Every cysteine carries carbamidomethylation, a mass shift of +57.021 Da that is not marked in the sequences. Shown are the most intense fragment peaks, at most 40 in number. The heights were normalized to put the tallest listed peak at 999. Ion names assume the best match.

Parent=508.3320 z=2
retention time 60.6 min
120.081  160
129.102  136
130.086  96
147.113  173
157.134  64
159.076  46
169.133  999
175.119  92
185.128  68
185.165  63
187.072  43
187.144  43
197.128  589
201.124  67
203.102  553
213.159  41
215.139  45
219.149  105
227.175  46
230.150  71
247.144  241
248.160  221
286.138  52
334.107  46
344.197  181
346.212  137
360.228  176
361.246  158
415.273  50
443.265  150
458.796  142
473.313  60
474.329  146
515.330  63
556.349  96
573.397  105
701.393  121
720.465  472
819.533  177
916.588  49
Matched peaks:
147.11,y1 +K
248.16,y2 +T
361.25,y3 +L
474.33,y4 +I
573.40,y5 +V
720.47,y6 +F
819.53,y7 +V
916.59,y8 +P
458.80,y8++
197.13,b2 +VP
443.27,b4 +VF
129.10,y1-H2O
130.09,y1-NH3
230.15,y2-H2O
169.13,a2
415.27,a4
185.17,internal VI-CO
187.14,internal LT-CO
213.16,internal VI
215.14,internal LT
219.15,internal VF-CO
227.18,internal IL
247.14,internal VF
344.20,internal PVF
346.21,internal VFV
360.23,internal FVI
473.31,internal FVIL
556.35,internal PVFVI
120.08,imm F
Potential peptides:
- VPVFVILTK (prob. 0.99)
Chemical formula: C51H86N10O11; Calculated monoisotopic mass: 1014.6478 Da; Mass error: +1.7 ppm; Intensity explained: 81%; Bonds covered: 8 of 8; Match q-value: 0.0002

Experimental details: Sample species: Synechococcus elongatus PCC 7942 = FACHB-805. Experimental condition: strain: PCC 7942; material: isolated thylakoid membranes; genotype: wild type; medium: BG11; treatment: growth light (40 µmol photons m-2 s-1); time: 14 days. The digestion used trypsin. MS/MS acquired on Q Exactive.